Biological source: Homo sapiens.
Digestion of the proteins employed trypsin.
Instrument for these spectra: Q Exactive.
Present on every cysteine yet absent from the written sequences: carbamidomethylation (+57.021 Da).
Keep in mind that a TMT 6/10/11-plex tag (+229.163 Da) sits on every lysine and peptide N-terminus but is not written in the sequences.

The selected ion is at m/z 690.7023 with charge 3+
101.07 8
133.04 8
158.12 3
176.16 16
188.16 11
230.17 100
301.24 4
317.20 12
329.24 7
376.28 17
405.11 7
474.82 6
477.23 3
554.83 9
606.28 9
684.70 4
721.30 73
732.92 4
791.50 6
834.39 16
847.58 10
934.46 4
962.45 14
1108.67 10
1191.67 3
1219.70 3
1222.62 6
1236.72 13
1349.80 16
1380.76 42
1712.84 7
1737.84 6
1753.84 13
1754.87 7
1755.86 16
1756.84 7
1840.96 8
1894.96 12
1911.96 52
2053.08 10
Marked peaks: 376.28 = y1 +K, 847.58 = y4 +GGK, 474.82 = y5(2+) +T, 1108.67 = y6 +C, 554.83 = y6(2+), 1236.72 = y7 +Q, 1349.80 = y8 +I, 732.92 = y9(2+) +D, 317.20 = b1 +S, 477.23 = b2 +C, 606.28 = b3 +E, 721.30 = b4 +D, 834.39 = b5 +I, 962.45 = b6 +Q, 684.70 = precursor-H2O(3+), 405.11 = internal CED, 101.07 = imm. Q, 133.04 = imm. C(cam), 230.17 = whole tag
First choice: SCEDIQCTGGKK (0.99)
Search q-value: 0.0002
Taxon: Homo sapiens